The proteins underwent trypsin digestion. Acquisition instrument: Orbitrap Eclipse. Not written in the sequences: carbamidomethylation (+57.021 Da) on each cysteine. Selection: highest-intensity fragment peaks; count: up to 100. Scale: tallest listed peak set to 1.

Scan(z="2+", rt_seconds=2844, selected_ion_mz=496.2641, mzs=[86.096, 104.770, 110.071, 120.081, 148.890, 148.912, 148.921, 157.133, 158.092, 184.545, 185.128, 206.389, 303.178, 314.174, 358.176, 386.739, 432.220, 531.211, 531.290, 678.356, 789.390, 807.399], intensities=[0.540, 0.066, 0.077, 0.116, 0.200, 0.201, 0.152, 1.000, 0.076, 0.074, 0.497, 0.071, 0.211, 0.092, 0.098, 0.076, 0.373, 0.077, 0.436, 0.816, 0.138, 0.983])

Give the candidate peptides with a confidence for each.
ALEFVEAGR
Confidence: firm, 99%
Alternative assignments: nothing close

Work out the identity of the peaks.
86.10: L/I immonium
120.08: F immonium
157.13: a(2)
158.09: y(1)-17
185.13: b(2)
303.18: y(3)
314.17: b(3)
432.22: y(4)
531.29: y(5)
678.36: y(6)
789.39: y(7)-18
807.40: y(7)

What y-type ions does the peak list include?
y3, y4, y5, y6 and y7.

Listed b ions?
b2 and b3.